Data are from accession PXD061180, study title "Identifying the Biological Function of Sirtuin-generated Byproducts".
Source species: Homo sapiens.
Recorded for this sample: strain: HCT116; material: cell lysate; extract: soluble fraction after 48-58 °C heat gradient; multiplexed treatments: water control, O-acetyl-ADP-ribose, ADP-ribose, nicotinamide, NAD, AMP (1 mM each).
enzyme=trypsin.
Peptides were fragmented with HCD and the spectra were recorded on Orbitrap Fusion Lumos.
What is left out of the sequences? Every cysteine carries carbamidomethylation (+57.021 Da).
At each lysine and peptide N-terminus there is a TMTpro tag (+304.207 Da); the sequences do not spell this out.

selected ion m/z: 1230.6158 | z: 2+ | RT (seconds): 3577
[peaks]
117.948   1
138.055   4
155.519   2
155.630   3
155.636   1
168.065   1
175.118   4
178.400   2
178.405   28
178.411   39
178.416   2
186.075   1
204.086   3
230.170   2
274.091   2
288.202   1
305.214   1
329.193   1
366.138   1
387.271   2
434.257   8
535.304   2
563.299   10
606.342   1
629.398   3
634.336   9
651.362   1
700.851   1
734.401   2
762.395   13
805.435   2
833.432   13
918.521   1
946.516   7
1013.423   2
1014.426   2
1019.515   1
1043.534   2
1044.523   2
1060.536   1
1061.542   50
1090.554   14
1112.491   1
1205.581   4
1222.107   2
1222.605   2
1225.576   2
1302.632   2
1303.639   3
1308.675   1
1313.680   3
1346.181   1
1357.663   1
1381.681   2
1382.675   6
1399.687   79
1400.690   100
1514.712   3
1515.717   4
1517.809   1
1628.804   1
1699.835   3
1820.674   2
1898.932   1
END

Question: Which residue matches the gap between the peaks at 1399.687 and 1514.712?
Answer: The peaks are 115.025 apart, matching aspartate (D) with residue mass 115.027.

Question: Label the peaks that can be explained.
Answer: 175.118 = y1, 288.202 = y2, 387.271 = y3, 629.398 = y5, 1019.515 = y8, 1090.554 = y9, 1205.581 = y10, 1302.632 = y11, 1399.687 = y12, 1514.712 = y13, 434.257 = b1, 563.299 = b2, 634.336 = b3, 762.395 = b4, 833.432 = b5, 946.516 = b6, 1061.542 = b7, 1381.681 = y12-H2O, 1043.534 = b7-H2O, 1044.523 = b7-NH3, 535.304 = a2, 606.342 = a3, 734.401 = a4, 805.435 = a5, 918.521 = a6, 1222.107 = prec-NH3^2, 305.214 = intact tag, 1222.605 = prec-NH3^2 13C, 1303.639 = y11 13C, 1400.690 = y12 13C, 1515.717 = y13 13C

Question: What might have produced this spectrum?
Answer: EEAQALDPPDACTELEVIR
Match probability: 99%

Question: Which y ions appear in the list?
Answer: y1, y2, y3, y5, y8, y9, y10, y11, y12 and y13.

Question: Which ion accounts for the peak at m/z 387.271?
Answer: The peak at m/z 387.271 is the ion y3, which here means the last 3 residues (VIR), charge 1+.